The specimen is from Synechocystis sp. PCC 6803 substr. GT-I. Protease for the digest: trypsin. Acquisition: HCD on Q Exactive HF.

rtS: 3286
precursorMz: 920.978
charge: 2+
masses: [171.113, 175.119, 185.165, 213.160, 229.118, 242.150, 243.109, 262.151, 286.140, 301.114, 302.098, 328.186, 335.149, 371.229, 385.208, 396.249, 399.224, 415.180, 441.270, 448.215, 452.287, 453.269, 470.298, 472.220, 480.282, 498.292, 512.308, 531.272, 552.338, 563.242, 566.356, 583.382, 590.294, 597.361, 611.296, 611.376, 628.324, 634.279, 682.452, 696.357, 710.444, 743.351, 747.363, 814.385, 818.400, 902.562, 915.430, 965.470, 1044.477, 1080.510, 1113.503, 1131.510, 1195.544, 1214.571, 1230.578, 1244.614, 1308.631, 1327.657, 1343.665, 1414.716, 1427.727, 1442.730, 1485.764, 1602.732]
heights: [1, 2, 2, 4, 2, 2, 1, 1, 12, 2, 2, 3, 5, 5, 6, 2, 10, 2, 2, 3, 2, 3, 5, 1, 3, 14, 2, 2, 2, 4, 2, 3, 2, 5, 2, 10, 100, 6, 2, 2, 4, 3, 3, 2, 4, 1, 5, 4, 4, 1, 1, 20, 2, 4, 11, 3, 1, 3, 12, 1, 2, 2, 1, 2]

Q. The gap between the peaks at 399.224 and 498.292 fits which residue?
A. The step is 99.068; valine (V) has residue mass 99.068 and matches it.

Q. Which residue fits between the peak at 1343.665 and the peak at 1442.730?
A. A difference of 99.065 is observed; it matches valine (V), residue mass 99.068.

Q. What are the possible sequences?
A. {"GLDLVLVSETADPPVC(cam)R": "99%"}

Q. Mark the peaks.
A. 628.32 = y5, 1131.51 = y10, 498.29 = b5, 1343.67 = y12, 286.14 = b3, 1230.58 = y11, 399.22 = b4, 611.38 = b6, 470.30 = a5, 335.15 = y2, 915.43 = y8, 371.23 = a4, 1044.48 = y9, 710.44 = b7, 213.16 = int LV, 328.19 = int DLV, 743.35 = y6, 480.28 = b5-H2O, 583.38 = a6, 175.12 = y1, 441.27 = int LDLV, 1442.73 = y13, 185.17 = int LV-CO, 229.12 = int LD, 611.30 = y5-NH3, 531.27 = y4, 814.39 = y7, 682.45 = a7, 1113.50 = y10-H2O, 171.11 = b2

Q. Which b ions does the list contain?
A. b2, b3, b4, b5, b6 and b7.

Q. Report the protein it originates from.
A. Translation initiation factor IF-3 (infC, P72874), residues 49 to 65.

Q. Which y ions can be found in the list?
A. y1, y2, y4, y5, y6, y7, y8, y9, y10, y11, y12 and y13.

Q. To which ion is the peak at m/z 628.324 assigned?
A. m/z 628.324 is labelled y5, which refers to the last 5 residues (PPVCR), charge 1+.